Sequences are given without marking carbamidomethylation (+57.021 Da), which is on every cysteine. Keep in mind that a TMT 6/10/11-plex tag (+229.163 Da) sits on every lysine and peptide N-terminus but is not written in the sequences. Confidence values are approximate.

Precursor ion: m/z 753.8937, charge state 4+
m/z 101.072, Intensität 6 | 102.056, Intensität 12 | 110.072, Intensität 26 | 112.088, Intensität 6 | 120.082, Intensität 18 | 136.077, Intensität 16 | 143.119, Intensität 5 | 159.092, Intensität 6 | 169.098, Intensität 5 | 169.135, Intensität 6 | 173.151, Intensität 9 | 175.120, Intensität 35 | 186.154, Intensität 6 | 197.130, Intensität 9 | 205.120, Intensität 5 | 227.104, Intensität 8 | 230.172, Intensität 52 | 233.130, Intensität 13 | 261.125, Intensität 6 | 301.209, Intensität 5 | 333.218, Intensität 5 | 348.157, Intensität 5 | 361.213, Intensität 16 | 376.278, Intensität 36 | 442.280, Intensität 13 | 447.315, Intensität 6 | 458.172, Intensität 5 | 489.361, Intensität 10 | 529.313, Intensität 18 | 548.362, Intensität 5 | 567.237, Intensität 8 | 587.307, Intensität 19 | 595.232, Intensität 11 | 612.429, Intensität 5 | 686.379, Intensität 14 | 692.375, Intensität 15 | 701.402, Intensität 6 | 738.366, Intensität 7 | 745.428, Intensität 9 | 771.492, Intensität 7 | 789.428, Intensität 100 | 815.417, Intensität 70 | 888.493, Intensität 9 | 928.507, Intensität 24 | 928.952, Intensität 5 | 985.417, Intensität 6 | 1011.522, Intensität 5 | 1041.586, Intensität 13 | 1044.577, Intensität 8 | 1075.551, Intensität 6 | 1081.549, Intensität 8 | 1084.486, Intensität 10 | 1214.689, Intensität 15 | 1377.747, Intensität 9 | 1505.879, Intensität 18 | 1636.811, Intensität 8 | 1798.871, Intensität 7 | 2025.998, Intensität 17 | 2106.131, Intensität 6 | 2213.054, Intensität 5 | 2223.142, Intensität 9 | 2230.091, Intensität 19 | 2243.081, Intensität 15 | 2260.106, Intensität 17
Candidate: MPEVEILPACEHYGLGVVPYSPVAR, 99%
Modified residues: only the fixed ones
Elemental formula: C134[13C]4H215N32[15N]O38S2
Intensity explained: 67%
Bond coverage: 16 of 24
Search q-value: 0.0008
Source protein: Aldo/keto reductase (H16_B2508, Q0JY84)
Neutral mass: 3011.546 Da
Interpreted peaks: [(102.056, "imm. E"), (110.072, "imm. H"), (112.088, "imm. R-NH3"), (136.077, "imm. Y"), (169.098, "internal PA"), (169.135, "internal VP-CO"), (175.120, "y1"), (197.130, "internal VP"), (227.104, "internal PE"), (230.172, "cleaved tag"), (233.130, "internal PY-CO"), (261.125, "internal PY"), (333.218, "a1"), (348.157, "internal PYS"), (361.213, "b1"), (442.280, "y4"), (458.172, "internal PACE"), (529.313, "y5"), (587.307, "b3"), (595.232, "internal PACEH"), (686.379, "b4"), (692.375, "y6"), (789.428, "y7"), (815.417, "b5"), (888.493, "y8"), (928.507, "b6"), (928.952, "y17-H2O^2+"), (1041.586, "b7"), (1044.577, "y10"), (1214.689, "y12"), (1377.747, "y13"), (1798.871, "b13"), (2025.998, "b16")]

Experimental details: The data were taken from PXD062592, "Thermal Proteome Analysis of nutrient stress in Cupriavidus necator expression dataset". Source organism: Cupriavidus necator H16. Sample details: strain: H16; material: cells. Digestion was done with trypsin. Spectra from Q Exactive. Peaks come from MaxQuant's processed lists, in which most multiply charged fragments are given as 1+.